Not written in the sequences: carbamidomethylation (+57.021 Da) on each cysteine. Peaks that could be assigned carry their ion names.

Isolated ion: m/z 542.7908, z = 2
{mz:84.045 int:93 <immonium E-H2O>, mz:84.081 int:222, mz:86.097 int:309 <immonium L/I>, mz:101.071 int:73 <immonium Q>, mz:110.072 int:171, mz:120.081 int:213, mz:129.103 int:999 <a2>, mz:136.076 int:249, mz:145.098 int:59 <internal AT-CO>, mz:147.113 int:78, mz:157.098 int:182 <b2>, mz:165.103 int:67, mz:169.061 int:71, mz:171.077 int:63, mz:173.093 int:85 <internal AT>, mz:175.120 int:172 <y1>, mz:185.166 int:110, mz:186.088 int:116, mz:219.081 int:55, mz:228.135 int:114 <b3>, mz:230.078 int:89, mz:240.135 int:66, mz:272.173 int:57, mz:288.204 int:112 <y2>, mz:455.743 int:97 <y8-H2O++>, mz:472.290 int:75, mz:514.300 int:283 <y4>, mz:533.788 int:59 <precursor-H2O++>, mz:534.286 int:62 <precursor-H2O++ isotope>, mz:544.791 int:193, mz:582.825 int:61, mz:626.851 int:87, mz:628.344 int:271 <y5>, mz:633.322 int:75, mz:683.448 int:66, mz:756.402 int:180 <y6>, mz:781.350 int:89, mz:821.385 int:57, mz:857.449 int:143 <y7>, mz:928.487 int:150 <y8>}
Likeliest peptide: GVATQNPELR
Match confidence: firm, 99%
Mods: none
Calculated mass: 1083.5673 Da
Mass error: -0.2 ppm
Intensity explained: 60%
Bonds covered: 7 of 9
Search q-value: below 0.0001

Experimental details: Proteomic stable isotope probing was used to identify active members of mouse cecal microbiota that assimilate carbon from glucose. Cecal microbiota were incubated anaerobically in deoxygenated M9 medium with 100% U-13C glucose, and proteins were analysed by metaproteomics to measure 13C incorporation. Proteins extracted from anaerobic cultures, FASP trypsin digestion (30 kDa filters), desalted; 1 µg peptides on XSelect CSH C18 nanoLC, 90 min gradient, Orbitrap Fusion DDA, HCD MS2 at 30,000 resolution, 5 m/z isolation window. Experimental condition: organism: mouse cecal microbiota; treatment: 100% U-13C glucose labelling; medium: deoxygenated M9 medium with 0.3 g/L sodium thioglycolate; setting: anaerobic incubation. Protein digestion was performed with trypsin. Spectra from Orbitrap Fusion Lumos, fragmentation method HCD.